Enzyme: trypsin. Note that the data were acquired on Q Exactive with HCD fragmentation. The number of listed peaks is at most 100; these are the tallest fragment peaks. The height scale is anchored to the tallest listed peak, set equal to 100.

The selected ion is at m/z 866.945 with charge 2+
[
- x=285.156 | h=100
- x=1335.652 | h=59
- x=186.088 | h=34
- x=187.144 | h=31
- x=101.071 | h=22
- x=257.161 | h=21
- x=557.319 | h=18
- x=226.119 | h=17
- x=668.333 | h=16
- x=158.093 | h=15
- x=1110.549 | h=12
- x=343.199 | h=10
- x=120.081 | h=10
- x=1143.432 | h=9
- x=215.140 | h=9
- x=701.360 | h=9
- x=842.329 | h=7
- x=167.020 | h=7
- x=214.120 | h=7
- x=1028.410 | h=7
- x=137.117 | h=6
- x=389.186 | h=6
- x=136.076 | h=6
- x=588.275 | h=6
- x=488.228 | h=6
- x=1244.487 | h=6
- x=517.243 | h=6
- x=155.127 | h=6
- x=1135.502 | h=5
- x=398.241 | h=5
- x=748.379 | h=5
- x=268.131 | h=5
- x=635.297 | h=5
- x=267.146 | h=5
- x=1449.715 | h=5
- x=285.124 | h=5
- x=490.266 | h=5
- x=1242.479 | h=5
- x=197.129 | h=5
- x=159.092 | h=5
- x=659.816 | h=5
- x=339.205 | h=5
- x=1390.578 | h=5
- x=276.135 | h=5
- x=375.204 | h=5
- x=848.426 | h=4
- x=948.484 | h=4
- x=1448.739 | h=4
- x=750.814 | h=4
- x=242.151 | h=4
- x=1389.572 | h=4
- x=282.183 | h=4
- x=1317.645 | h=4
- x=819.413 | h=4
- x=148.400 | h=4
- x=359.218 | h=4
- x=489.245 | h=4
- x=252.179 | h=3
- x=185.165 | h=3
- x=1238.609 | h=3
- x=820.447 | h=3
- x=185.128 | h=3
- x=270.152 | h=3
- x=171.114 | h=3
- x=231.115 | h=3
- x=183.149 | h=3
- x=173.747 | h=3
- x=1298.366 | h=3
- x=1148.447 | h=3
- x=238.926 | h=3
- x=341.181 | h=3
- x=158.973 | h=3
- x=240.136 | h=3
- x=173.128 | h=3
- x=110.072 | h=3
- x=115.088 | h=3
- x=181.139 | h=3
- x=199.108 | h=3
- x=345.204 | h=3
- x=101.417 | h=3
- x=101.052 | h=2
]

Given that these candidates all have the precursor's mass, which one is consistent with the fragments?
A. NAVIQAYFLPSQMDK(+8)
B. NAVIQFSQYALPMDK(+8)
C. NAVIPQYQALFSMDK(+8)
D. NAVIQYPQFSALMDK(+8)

Chosen: C (NAVIPQYQALFSMDK(+8)). The number of matched b and y ions is 8 for A, 8 for B, 14 for C and 9 for D.

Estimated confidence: 99%
Ions assigned: 155.127 y1, 270.152 y2, 488.228 y4, 635.297 y5, 748.379 y6, 819.413 y7, 1110.549 y9, 1238.609 y10, 1335.652 y11, 668.333 y11(2+), 1448.739 y12, 186.088 b2, 285.156 b3, 398.241 b4, 137.117 y1-H2O, 1317.645 y11-H2O, 659.816 y11-NH3(2+), 267.146 b3-H2O, 268.131 b3-NH3, 158.093 a2, 257.161 a3, 171.114 int AV, 185.128 int AL, 226.119 int PQ, 339.205 int IPQ, 389.186 int PQY, 517.243 int PQYQ, 588.275 int PQYQA, 701.360 int PQYQAL, 101.071 immonium Q, 120.081 immonium F, 136.076 immonium Y